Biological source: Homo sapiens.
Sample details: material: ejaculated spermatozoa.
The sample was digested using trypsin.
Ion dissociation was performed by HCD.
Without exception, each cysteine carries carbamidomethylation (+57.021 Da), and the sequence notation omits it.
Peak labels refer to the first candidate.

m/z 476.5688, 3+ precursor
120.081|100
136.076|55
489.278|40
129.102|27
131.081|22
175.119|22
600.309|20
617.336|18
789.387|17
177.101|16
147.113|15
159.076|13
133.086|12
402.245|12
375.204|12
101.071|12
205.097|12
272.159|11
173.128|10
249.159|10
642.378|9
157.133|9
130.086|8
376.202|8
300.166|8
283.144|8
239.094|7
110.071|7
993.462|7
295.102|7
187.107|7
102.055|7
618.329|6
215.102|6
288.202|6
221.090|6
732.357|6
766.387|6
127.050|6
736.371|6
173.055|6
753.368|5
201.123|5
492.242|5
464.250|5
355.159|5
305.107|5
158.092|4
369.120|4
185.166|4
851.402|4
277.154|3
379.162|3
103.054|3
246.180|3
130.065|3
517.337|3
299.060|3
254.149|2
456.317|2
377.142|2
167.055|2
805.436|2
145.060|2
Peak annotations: imm. Q = 101.07; imm. F = 120.08; a2 = 131.08; imm. Y = 136.08; internal GD-CO = 145.06; y1-NH3 = 158.09; b2 = 159.08; internal GD = 173.06; y1 = 175.12; internal GF-CO = 177.10; internal GF = 205.10; internal YG = 221.09; internal IY-CO = 249.16; b3-H2O = 254.15; b3 = 272.16; internal IY = 277.15; y2 = 288.20; y5-H2O++ = 300.17; internal GFGD = 377.14; y3 = 402.25; a5 = 464.25; y4 = 489.28; b5 = 492.24; y5-NH3 = 600.31; y5 = 617.34; y6 = 732.36; y7 = 789.39; y9 = 993.46
Potential peptides:
1) SAIYGFGDQSNLR: 99%
Modified residues: none; Theoretical neutral mass: 1426.6841 Da; Error: +0.3 ppm; Protein match: Saccharopine dehydrogenase-like oxidoreductase (SCCPDH, Q8NBX0); Protein positions: 199-211; Neutral mass: 1426.685 Da